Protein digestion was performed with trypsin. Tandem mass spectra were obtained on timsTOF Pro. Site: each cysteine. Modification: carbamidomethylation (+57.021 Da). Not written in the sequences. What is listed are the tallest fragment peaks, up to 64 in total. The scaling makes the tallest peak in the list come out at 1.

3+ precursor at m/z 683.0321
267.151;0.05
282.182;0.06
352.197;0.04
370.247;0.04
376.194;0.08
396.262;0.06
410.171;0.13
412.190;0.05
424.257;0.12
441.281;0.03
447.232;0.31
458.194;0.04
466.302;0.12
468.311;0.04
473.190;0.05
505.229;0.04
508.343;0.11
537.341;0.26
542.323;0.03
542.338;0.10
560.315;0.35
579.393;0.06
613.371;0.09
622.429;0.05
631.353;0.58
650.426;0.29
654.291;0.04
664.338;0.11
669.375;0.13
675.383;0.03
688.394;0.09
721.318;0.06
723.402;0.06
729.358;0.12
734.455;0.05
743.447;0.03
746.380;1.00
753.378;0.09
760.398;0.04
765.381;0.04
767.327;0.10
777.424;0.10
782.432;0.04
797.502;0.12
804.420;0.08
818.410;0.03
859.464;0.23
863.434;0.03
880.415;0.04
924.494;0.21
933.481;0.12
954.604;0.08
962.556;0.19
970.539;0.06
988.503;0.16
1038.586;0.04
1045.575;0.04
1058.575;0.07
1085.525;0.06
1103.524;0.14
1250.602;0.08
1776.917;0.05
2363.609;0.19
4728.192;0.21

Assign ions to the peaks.
* 282.182 = internal-PAI
* 376.194 = y3
* 396.262 = a5
* 410.171 = internal-FFD
* 424.257 = b5
* 447.232 = y4
* 473.190 = internal-DEID
* 505.229 = internal-FDEI
* 537.341 = b6
* 542.338 = internal-PAIIF
* 560.315 = y5
* 622.429 = a7
* 631.353 = y6
* 650.426 = b7
* 729.358 = y7-NH3
* 746.380 = y7
* 859.464 = y8
* 988.503 = y9
* 1085.525 = y10-H2O
* 1103.524 = y10
* 1250.602 = y11

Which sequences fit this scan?
LAAPAIIFFDEIDAIANSR
Confidence: confident
Close rivals: -

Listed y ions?
y3, y4, y5, y6, y7, y8, y9, y10 and y11.

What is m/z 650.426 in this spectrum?
The peak at m/z 650.426 belongs to b7, i.e. the first 7 residues (LAAPAII), charge 1+.

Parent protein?
AAA+ ATPase domain-containing protein (JYZ213_LOCUS14047, A0A814E4H2, Adineta steineri), residues 675 to 693; number of other genes with the same peptide: 6.